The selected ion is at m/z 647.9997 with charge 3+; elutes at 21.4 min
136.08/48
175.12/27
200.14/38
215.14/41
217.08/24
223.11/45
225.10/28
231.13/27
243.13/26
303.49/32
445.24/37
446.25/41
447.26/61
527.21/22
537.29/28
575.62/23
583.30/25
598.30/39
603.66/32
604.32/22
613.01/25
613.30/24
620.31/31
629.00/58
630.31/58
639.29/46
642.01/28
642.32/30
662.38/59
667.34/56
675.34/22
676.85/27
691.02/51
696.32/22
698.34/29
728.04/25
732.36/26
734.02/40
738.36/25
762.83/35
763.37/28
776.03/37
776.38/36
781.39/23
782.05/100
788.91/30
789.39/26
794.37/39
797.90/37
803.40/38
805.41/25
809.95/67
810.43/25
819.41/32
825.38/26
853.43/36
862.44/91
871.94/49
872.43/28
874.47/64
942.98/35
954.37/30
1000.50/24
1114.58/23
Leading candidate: AKHSGEISERKEIEELS (90%)
PTMs: none | Molecular formula: C81H136N24O31 | Monoisotopic mass: 1940.9803 Da | Error: -1.6 ppm | Share of listed intensity explained: 21% | Bonds covered: 6 of 16 | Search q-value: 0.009 | Protein: B-cell scaffold protein with ankyrin repeats (BANK1, Q8NDB2) | Taxon: Homo sapiens | Observed mass: 1940.977 Da
What each peak is:
136.08/48 (?)
175.12/27 (?)
200.14/38 (b2+)
215.14/41 (?)
217.08/24 (?)
223.11/45 (?)
225.10/28 (?)
231.13/27 (?)
243.13/26 (?)
303.49/32 (?)
445.24/37 (?)
446.25/41 (?)
447.26/61 (?)
527.21/22 (?)
537.29/28 (?)
575.62/23 (?)
583.30/25 (?)
598.30/39 (?)
603.66/32 (?)
604.32/22 (?)
613.01/25 (?)
613.30/24 (?)
620.31/31 (?)
629.00/58 (?)
630.31/58 (?)
639.29/46 (?)
642.01/28 (p-H2O+++)
642.32/30 (p-NH3+++)
662.38/59 (?)
667.34/56 (?)
675.34/22 (?)
676.85/27 (b12++)
691.02/51 (?)
696.32/22 (?)
698.34/29 (?)
728.04/25 (?)
732.36/26 (?)
734.02/40 (?)
738.36/25 (?)
762.83/35 (?)
763.37/28 (?)
776.03/37 (?)
776.38/36 (?)
781.39/23 (?)
782.05/100 (?)
788.91/30 (b14-H2O++)
789.39/26 (b14-NH3++)
794.37/39 (?)
797.90/37 (b14++)
803.40/38 (y14++)
805.41/25 (?)
809.95/67 (?)
810.43/25 (b8+)
819.41/32 (?)
825.38/26 (?)
853.43/36 (b15-H2O++)
862.44/91 (b15++)
871.94/49 (y15++)
872.43/28 (?)
874.47/64 (?)
942.98/35 (?)
954.37/30 (?)
1000.50/24 (?)
1114.58/23 (y9-H2O+)

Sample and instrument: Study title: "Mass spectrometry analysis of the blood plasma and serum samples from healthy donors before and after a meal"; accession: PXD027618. The sample comes from Homo sapiens. The samples were not digested with a protease. Instrument of acquisition: Q Exactive HF.